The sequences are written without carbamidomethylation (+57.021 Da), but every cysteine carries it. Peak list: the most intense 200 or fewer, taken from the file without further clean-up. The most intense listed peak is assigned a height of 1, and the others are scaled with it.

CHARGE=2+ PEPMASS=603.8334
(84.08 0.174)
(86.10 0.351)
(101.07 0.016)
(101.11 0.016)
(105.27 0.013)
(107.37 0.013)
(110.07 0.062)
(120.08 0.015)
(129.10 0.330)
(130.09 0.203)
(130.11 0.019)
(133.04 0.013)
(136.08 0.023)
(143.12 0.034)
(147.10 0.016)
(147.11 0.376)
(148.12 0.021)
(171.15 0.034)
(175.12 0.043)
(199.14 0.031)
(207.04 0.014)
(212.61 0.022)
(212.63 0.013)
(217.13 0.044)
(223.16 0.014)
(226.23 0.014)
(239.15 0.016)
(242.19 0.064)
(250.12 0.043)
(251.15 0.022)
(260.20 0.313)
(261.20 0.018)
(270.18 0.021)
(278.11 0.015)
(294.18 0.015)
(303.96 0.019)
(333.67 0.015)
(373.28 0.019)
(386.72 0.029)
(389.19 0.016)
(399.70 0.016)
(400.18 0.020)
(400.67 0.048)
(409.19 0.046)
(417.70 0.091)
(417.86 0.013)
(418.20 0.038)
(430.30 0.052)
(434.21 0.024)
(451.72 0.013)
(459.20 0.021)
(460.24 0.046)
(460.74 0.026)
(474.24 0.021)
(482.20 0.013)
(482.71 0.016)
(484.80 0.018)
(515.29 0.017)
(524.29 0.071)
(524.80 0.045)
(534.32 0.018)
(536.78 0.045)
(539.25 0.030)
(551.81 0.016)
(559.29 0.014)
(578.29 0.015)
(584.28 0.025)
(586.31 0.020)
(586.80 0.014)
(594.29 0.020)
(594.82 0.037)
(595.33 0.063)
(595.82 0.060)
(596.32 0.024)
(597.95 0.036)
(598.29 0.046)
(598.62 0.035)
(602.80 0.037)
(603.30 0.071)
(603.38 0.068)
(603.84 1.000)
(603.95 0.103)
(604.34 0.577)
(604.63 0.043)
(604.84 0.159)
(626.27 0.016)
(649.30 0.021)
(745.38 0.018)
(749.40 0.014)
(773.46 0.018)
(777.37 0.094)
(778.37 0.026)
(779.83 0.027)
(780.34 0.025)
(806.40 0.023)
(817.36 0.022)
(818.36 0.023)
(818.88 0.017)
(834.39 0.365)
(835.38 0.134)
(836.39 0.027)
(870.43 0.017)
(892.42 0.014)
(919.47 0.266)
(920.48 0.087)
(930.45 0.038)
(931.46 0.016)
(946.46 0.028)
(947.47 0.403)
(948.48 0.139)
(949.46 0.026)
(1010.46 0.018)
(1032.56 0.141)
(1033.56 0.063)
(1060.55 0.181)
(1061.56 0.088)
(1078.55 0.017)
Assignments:
147.11	y(1)
260.20	y(2)
373.28	y(3)
430.30	y(4)
773.46	y(7)
278.11	b(2)
434.21	b(3)
649.30	b(5)
777.37	b(6)
389.19	b(6)++
834.39	b(7)
417.70	b(7)++
947.47	b(8)
474.24	b(8)++
1060.55	b(9)
129.10	y(1)-H2O
130.09	y(1)-NH3
242.19	y(2)-H2O
817.36	b(7)-NH3
409.19	b(7)-NH3++
930.45	b(8)-NH3
250.12	a(2)
806.40	a(7)
919.47	a(8)
1032.56	a(9)
594.82	precursor-H2O++
595.33	precursor-NH3++
603.84	precursor++
84.08	Imm-K-NH3
86.10	Imm-L/I
101.07	Imm-Q
101.11	Imm-K
136.08	Imm-Y
130.11	y(1)-H2O isotope
148.12	y(1) isotope
261.20	y(2) isotope
418.20	b(7)++ isotope
604.34	precursor++ isotope
778.37	b(6) isotope
835.38	b(7) isotope
836.39	b(7) 2nd isotope
920.48	a(8) isotope
948.48	b(8) isotope
1033.56	a(9) isotope
Top candidate: NYRNTQGILK
Confidence in the match: high
Precursor mass error: +0.5 ppm | Backbone bonds with an ion: 7 of 9 | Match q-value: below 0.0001 | Observed mass: 1205.652 Da

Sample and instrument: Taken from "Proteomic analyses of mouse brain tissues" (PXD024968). In terms of species, the sample is from Mus musculus. Digestion protease: trypsin. Acquisition details: instrument Q Exactive HF, fragmentation HCD.